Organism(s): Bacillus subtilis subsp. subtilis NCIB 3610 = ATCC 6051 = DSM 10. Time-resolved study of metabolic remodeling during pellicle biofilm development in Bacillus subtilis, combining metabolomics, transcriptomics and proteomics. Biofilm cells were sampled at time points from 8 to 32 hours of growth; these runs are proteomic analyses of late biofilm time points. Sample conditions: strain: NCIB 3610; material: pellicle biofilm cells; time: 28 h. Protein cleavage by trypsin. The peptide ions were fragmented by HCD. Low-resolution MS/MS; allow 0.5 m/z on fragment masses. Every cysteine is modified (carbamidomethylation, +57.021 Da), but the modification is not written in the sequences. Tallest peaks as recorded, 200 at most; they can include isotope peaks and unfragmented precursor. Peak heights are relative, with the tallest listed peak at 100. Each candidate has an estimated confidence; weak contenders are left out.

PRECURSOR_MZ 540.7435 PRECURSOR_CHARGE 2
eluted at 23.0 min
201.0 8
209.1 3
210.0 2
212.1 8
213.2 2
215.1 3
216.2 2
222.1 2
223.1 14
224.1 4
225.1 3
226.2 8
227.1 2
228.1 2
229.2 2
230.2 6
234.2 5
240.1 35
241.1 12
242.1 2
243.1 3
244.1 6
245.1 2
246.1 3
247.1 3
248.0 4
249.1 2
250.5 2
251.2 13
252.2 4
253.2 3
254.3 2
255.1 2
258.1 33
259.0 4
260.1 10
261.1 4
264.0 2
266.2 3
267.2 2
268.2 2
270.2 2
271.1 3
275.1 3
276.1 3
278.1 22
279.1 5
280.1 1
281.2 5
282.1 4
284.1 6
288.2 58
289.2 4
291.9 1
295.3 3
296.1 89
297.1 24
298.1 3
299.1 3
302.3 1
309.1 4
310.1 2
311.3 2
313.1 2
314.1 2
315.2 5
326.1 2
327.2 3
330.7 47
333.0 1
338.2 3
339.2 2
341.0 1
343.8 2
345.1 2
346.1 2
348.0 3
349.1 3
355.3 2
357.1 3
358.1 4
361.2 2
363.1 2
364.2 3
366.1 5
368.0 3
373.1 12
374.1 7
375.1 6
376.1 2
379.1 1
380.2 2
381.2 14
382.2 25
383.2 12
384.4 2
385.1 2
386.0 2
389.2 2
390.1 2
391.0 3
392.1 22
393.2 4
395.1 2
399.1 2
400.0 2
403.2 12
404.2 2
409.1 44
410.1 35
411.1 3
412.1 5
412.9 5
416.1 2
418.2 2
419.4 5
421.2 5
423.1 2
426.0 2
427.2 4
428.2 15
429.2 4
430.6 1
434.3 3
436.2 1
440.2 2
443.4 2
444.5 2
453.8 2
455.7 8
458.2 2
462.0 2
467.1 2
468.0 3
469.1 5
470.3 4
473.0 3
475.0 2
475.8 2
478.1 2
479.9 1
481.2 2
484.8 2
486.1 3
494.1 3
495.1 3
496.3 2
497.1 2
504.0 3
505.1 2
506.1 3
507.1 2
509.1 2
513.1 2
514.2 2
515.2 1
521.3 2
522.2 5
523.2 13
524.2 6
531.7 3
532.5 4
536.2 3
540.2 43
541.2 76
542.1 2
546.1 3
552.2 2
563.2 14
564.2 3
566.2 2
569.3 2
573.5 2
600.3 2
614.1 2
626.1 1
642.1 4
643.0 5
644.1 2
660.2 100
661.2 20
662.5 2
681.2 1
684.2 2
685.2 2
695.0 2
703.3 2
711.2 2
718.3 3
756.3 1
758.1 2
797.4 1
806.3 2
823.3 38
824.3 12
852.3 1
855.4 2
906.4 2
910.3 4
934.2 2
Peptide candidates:
1) EQYPCDIR, 0.99
PTMs: only the fixed ones | Monoisotopic mass: 1079.4706 Da | Error: +1.7 ppm | Cleavages seen: 5 of 7 | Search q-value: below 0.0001 | Protein: Endospore coat-associated protein YheC (yheC, O07544) | Position in protein: 215-222 | Taxon: Bacillus subtilis
Matched peaks:
* 240.1 = b2-H2O
* 258.1 = b2
* 288.2 = y2
* 330.7 = y5^2
* 403.2 = y3
* 563.2 = y4
* 564.2 = y4 iso1
* 660.2 = y5
* 661.2 = y5 iso1
* 823.3 = y6
* 824.3 = y6 iso1